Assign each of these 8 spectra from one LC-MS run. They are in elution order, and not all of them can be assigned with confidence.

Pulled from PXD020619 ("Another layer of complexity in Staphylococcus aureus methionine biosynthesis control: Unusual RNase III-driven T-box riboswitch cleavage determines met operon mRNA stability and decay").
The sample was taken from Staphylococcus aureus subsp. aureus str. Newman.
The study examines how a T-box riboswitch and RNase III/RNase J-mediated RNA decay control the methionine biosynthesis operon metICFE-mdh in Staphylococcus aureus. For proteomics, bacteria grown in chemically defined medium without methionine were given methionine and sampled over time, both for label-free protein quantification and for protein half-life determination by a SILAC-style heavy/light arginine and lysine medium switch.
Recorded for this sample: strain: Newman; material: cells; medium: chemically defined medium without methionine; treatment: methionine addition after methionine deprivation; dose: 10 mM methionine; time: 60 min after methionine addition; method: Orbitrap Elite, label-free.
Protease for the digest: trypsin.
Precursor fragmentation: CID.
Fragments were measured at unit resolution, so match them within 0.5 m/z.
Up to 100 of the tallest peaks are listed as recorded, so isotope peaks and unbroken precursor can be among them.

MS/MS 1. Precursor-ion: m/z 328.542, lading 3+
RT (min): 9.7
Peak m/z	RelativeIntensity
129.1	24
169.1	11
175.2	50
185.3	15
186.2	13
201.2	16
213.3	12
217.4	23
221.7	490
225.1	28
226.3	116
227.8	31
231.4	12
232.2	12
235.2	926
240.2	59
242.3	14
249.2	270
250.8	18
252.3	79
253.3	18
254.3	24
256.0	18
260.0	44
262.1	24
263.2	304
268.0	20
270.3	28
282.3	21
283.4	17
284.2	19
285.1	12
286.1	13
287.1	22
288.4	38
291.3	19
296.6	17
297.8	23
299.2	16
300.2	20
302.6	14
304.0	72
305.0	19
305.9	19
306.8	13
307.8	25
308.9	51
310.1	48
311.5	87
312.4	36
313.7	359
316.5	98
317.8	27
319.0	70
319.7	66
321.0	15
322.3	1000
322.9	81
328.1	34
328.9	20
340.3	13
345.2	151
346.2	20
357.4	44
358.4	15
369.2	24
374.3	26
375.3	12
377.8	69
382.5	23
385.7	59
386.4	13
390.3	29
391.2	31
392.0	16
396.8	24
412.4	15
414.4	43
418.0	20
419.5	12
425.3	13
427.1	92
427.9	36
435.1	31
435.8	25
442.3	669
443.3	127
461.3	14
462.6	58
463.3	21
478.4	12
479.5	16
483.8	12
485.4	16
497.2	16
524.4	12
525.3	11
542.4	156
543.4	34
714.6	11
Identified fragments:
y1 +R	175.2
y2 +L	288.4
y3 +G	345.2
y4 +P	442.3
y4++	221.7
b3 +[Carbamidomethyl]-RIS	414.4
b4 +K	542.4
parent-H2O+++	322.9
y4 13C	443.3
b4 13C	543.4
Putative peptide: [Carbamidomethyl]-RISKPGLR
Confidence: 0.45
Other possibilities: RISK[Carbamidomethyl]PGLR - 0.30

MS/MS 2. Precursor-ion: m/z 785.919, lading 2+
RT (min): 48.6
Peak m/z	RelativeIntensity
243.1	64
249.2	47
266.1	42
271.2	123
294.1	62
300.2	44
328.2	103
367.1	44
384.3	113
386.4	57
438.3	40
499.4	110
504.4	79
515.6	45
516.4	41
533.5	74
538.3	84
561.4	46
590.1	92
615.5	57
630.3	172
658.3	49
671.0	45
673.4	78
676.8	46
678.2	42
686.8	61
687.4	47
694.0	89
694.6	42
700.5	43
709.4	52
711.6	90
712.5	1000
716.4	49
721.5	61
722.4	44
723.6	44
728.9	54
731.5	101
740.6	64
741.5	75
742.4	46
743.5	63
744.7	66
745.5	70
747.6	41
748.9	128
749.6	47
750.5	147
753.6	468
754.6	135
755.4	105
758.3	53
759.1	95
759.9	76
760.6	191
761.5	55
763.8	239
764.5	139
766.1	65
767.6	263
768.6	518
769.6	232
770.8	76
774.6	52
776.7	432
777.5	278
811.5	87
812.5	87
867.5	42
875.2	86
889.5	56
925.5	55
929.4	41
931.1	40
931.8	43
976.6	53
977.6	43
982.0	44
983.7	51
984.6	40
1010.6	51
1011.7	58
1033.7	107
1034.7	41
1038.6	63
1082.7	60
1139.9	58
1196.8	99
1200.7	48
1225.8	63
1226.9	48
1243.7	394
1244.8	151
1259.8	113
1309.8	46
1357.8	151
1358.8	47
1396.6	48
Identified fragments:
y5	533.5
y7 +NI	760.6
y8 +E	889.5
y9 +S	976.6
y10 +G	1033.7
y12 +PI	1243.7
y13 +N	1357.8
b2 +[Carbamidomethyl]-RN	328.2
b4 +PI	538.3
b7 +GSE	811.5
b8 +N	925.5
b9 +I	1038.6
b11 +TG	1196.8
b12 +I	1309.8
y7-NH3	743.5
y12-H2O	1225.8
a2	300.2
a9	1010.6
parent-H2O++	776.7
y7 13C	761.5
y10 13C	1034.7
y12-H2O 13C	1226.9
y12 13C	1244.8
y13 13C	1358.8
Putative peptide: [Carbamidomethyl]-RNPIGSENITGISR
Confidence: 0.80

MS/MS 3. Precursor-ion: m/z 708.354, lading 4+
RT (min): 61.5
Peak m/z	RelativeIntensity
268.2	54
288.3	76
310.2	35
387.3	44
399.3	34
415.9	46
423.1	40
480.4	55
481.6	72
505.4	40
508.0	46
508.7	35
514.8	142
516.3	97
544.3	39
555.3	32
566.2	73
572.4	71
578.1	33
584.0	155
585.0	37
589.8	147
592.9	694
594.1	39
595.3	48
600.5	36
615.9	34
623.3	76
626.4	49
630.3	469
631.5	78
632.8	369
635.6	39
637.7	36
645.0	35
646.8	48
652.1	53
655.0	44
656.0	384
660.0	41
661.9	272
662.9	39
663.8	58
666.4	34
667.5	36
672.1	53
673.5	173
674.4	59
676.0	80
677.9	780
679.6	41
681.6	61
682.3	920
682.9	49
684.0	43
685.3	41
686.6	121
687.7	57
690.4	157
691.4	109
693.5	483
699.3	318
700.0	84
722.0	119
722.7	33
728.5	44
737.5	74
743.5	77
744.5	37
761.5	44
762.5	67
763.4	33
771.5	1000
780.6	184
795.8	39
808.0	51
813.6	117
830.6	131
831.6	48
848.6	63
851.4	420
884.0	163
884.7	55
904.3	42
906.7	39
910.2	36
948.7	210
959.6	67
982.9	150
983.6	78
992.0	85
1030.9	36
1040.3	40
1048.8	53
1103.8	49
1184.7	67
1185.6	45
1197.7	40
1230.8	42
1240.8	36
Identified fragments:
y2 +LR	288.3
y3 +V	387.3
y4 +E	516.3
y5 +N	630.3
y6 +I	743.5
y7 +S	830.6
y8 +E	959.6
y11 +PGA	1184.7
y11++	592.9
y13++ +DV	700.0
b6	667.5
b7 +I	780.6
b20-H2O++	992.0
y7-NH3 or y15-H2O++	813.6
y5 13C	631.5
y6 13C	744.5
y7 13C	831.6
y11 13C	1185.6
Putative peptide: [Carbamidomethyl]-LHGQSSIGVGGHMNDVPGAESINEVLR
Confidence: 0.55
Other possibilities: LHGQSSIGVGGH[Carbamidomethyl]MNDVPGAESINEVLR - 0.05; LH[Carbamidomethyl]GQSSIGVGGHMNDVPGAESINEVLR - 0.05

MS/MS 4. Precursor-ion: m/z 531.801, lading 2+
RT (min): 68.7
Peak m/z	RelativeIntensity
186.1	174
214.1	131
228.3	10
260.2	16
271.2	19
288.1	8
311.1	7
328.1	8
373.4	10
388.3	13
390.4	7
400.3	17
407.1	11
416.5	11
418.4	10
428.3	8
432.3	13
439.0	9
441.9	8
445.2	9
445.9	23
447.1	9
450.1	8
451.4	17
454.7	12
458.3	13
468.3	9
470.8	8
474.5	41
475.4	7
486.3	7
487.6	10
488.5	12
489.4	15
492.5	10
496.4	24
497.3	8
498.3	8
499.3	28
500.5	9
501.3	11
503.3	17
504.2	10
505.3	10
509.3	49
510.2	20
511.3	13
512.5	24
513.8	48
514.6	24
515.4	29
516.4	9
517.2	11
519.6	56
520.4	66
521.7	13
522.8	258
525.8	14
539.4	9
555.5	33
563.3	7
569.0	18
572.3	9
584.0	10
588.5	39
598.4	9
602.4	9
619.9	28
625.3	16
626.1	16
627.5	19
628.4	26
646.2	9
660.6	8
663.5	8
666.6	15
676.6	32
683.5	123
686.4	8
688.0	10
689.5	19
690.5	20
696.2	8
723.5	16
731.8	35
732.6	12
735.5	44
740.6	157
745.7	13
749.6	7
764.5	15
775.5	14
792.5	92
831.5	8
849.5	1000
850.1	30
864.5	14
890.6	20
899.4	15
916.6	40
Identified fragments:
y4	474.5
y5 +N	588.5
y6 +F	735.5
y7 +G	792.5
y8 +G	849.5
b2 +[Carbamidomethyl]-GV	214.1
b9	916.6
a2	186.1
parent-H2O++	522.8
Putative peptide: [Carbamidomethyl]-GVGGFNTILK
Confidence: 0.40

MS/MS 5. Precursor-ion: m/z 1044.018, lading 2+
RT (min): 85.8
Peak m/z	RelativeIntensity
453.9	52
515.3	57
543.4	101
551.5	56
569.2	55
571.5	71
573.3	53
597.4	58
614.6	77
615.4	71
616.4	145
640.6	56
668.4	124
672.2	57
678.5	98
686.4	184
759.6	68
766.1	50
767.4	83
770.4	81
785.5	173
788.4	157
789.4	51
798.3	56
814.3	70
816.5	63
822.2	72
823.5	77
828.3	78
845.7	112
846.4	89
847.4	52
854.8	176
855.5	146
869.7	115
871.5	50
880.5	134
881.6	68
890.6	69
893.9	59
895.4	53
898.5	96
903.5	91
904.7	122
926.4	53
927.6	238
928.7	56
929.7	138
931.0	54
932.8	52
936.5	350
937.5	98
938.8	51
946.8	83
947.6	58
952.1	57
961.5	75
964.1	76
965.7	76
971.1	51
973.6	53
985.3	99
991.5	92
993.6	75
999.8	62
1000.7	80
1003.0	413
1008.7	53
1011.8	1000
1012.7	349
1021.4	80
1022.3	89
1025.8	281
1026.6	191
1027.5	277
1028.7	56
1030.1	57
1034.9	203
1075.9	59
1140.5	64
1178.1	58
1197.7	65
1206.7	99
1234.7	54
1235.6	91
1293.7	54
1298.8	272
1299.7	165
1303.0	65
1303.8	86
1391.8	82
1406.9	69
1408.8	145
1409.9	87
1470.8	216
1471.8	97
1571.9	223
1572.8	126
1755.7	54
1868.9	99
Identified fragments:
y6	678.5
y8 +SD	880.5
y9 +F	1027.5
y11 +GL	1197.7
y12 +T	1298.8
y14 +GD	1470.8
y15 +T	1571.9
y17++ +YH	936.5
b4	515.3
b5 +T	616.4
b7 +GD	788.4
b11	1206.7
b12 +S	1293.7
b13 +D	1408.8
b17	1868.9
y17-H2O++	927.6
b7-H2O	770.4
b8-H2O	871.5
parent-H2O++	1034.9
b7 13C	789.4
y8 13C	881.6
y9 13C	1028.7
y12 13C	1299.7
b13 13C	1409.9
y14 13C	1471.8
y15 13C	1572.8
Putative peptide: TIYHTGDTGLFSDM[Oxidation]SLIAK picked at isotope +1
Confidence: 0.99

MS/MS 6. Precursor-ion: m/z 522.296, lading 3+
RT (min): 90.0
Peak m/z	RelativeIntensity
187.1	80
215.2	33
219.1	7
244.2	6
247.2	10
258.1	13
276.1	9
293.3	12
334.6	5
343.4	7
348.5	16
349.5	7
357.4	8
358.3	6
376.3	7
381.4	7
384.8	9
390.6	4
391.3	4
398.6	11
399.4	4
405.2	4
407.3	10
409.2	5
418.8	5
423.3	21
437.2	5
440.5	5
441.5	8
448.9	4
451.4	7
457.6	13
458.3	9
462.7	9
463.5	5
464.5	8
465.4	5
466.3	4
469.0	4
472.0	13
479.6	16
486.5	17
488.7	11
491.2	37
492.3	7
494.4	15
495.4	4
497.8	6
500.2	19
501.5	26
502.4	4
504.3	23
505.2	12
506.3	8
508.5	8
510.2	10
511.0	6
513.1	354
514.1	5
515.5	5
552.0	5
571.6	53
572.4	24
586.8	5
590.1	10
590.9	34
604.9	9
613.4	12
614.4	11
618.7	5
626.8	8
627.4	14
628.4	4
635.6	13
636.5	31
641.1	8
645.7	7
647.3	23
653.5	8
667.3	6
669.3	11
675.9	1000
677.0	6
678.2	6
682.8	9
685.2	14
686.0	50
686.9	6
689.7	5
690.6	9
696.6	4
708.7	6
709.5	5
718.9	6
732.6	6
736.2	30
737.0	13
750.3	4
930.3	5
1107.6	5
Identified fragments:
y9++	590.9
y10++ +I	647.3
y11++ +G	675.9
b2 +TI	215.2
a2	187.1
Putative peptide: TIGIDK[Carbamidomethyl]INFYVPK
Confidence: 0.15
Other possibilities: TLGIDK[Carbamidomethyl]INFYVPK - 0.15

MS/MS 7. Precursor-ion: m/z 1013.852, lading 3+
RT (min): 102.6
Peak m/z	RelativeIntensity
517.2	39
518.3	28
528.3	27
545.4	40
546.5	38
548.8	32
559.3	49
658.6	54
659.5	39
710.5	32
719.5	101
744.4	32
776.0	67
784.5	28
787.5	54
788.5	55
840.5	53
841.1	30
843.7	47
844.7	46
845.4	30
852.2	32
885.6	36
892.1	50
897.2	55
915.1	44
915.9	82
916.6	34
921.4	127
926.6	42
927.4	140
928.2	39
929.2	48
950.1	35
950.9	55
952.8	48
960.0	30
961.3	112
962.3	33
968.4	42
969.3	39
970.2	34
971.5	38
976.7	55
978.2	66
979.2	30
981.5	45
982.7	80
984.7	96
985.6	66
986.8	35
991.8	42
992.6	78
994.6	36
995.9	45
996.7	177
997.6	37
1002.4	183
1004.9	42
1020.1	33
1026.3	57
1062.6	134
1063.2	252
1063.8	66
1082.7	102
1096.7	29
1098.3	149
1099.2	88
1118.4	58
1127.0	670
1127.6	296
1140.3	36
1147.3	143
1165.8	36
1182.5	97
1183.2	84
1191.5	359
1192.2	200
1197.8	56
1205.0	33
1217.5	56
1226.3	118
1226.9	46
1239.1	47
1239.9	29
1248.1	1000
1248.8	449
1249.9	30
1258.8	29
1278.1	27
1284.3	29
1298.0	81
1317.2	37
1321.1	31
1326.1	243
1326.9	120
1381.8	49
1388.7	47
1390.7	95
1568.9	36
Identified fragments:
y6	744.4
y19++	1063.2
y21++ +GA	1127.0
y22++ +E	1191.5
y23++ +I	1248.1
y24++ +V	1298.0
y26++ +QG	1390.7
y22-H2O++	1182.5
y8 or b10	1002.4
y25++ or b25++	1326.1
Putative peptide: FIQGVIEGASPASN[Deamidated]VTSHQLEELELNQK
Confidence: 0.45
Other possibilities: FIQGVIEGASPASNVTSHQ[Deamidated]LEELELNQK - 0.20; FIQGVIEGASPASNVTSHQLEELELNQK picked at isotope +1 - 0.10; FIQGVIEGASPASNVTSHQLEELELN[Deamidated]QK - 0.05

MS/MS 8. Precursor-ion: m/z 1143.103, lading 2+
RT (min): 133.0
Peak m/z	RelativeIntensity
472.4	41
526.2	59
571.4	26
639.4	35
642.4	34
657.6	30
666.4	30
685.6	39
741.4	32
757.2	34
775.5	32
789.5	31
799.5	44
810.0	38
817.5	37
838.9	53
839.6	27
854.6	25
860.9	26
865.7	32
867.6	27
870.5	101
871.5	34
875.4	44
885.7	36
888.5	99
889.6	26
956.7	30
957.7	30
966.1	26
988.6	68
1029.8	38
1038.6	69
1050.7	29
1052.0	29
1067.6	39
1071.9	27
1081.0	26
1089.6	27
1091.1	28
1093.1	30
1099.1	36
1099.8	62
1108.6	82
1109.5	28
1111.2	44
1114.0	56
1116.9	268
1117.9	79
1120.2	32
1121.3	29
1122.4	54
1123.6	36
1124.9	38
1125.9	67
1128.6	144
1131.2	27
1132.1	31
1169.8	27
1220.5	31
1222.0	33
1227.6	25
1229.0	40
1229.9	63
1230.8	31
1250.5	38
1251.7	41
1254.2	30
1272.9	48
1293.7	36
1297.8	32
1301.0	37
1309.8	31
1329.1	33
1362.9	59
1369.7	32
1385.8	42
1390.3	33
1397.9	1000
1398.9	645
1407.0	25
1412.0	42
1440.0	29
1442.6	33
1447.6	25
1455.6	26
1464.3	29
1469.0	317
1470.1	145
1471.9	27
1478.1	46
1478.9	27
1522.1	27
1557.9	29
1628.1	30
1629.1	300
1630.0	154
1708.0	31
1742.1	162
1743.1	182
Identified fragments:
y9	988.6
y10 +Q	1116.9
y11 +I	1229.9
y12 +A	1301.0
y13 +P	1397.9
y14 +A	1469.0
y15 +C[Carbamidomethyl]	1629.1
y16 +I	1742.1
b6	657.6
b7 +C[Carbamidomethyl]	817.5
b8 +A	888.5
b11 +PAI	1169.8
b12 +Q	1297.8
y7-H2O	685.6
y10-NH3	1099.8
b6-H2O	639.4
b7-H2O	799.5
b8-H2O	870.5
b10-H2O	1038.6
a7	789.5
b8-H2O 13C	871.5
b8 13C	889.6
y10 13C	1117.9
y11 13C	1230.8
y13 13C	1398.9
y14 13C	1470.1
y15 13C	1630.0
y16 13C	1743.1
Putative peptide: EVESVIC[Carbamidomethyl]APAIQLD[Carbamidomethyl]ALTTAVK
Confidence: 0.30
Other possibilities: EVESVIC[Carbamidomethyl]APAIQLDALTTAVK[Carbamidomethyl] - 0.05